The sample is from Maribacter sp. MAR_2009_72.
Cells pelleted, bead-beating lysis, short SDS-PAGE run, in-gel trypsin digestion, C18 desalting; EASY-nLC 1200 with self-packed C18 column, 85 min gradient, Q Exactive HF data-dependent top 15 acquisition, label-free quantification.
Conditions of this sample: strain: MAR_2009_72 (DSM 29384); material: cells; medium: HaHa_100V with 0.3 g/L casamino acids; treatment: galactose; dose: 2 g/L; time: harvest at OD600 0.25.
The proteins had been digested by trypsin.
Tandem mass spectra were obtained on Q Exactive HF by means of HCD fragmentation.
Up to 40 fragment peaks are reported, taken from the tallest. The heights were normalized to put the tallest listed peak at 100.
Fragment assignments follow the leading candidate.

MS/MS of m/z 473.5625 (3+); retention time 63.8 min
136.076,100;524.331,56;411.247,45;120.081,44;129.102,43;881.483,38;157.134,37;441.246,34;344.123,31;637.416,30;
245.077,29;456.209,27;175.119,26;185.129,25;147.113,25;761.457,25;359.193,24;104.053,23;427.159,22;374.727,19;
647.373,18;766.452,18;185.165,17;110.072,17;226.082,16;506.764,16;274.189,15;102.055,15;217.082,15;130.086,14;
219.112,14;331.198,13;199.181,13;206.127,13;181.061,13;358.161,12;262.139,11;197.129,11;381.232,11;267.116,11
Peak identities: {"175.119": "y1 +R", "274.189": "y2 +V", "411.247": "y3 +H", "206.127": "y3²⁺", "524.331": "y4 +L", "637.416": "y5 +L", "766.452": "y6 +E", "881.483": "y7 +D", "441.246": "y7²⁺", "506.764": "y8²⁺ +M", "374.727": "y6-H2O²⁺", "226.082": "b2-H2O", "102.055": "a1", "217.082": "internal DE-CO", "245.077": "internal DE", "358.161": "internal DEL", "104.053": "imm(M)", "110.072": "imm(H)", "136.076": "imm(Y)"}
Best match: ENYMDELLHVR
Probability: 99%
Modifications: none | Formula: C61H95N17O20S | Mass error: -0.2 ppm | Cleavages seen: 8 of 10 | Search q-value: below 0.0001 | Observed mass: 1417.666 Da